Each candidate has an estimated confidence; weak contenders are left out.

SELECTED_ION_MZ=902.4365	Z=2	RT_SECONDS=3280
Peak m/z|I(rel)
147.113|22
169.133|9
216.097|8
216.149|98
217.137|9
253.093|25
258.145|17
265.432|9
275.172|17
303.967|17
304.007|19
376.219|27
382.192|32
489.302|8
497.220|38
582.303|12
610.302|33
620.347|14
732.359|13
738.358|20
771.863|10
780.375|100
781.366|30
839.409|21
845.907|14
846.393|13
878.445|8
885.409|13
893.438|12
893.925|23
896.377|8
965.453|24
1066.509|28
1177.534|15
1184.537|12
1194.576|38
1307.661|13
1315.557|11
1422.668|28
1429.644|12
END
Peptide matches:
- IMHDIQTSEEMLTQK (confidence 99%)
PTMs: none | Chemical formula: C75H126N20O27S2 | Mass error: +2.3 ppm | Matched intensity: 72% | From protein: IKBKB interacting protein (IKBIP, A0AAA9RXF3) | Organism: Bos taurus | Measured neutral mass: 1802.858 Da
Fragment ions: 147.113 is y1, 275.172 is y2, 376.219 is y3, 489.302 is y4, 620.347 is y5, 878.445 is y7, 965.453 is y8, 1066.509 is y9, 1194.576 is y10, 1307.661 is y11, 1422.668 is y12, 780.375 is y13^2, 845.907 is y14^2, 382.192 is b3, 497.220 is b4, 610.302 is b5, 738.358 is b6, 839.409 is b7, 1184.537 is b10, 1315.557 is b11, 258.145 is y2-NH3, 732.359 is y6-NH3, 1177.534 is y10-NH3, 771.863 is y13-NH3^2, 217.137 is a2, 893.438 is prec-H2O^2, 893.925 is prec-NH3^2, 253.093 is int(HD)

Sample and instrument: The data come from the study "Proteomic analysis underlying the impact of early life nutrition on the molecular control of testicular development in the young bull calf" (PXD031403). The sample comes from Bos taurus. Holstein bull calves were fed a high or moderate plane of nutrition for the first 12 weeks of life. Testes parenchyma proteomes were compared to see how early life nutrition affects testicular development. Digestion of the proteins employed trypsin. The peptide ions were fragmented by HCD; the mass spectrometer was Q Exactive.